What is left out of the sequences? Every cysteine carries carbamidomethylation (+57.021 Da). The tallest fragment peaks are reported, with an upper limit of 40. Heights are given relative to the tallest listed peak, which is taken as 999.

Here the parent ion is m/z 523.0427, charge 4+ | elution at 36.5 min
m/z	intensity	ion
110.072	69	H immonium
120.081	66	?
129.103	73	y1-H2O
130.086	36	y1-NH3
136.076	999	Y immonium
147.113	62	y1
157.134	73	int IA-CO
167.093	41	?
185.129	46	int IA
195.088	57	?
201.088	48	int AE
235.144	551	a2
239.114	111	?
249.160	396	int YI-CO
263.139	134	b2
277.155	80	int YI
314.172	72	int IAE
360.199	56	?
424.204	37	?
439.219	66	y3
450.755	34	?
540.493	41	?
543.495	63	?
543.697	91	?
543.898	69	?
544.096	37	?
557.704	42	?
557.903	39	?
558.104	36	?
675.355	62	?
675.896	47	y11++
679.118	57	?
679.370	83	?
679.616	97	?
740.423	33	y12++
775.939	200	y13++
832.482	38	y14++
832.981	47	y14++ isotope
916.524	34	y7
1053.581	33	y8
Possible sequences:
1. YVYIAELLAHKIHVYEK (prob. 0.99)
Mods: none; Molecular formula: C101H153N23O25; Monoisotopic mass: 2088.1408 Da; Error: +0.4 ppm; Intensity explained: 74%; Bond coverage: 9 of 16; Taxon: Homo sapiens; Order not fixed by the main ion series: Y1-V2, L7-A9, K11-V14, Y15-E16

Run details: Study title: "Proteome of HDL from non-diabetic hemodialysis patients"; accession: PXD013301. This sample is of Homo sapiens origin. Recorded for this sample: material: HDL from plasma; clinical group: hemodialysis, non-diabetic. Digested with trypsin. The instrument used was Q Exactive.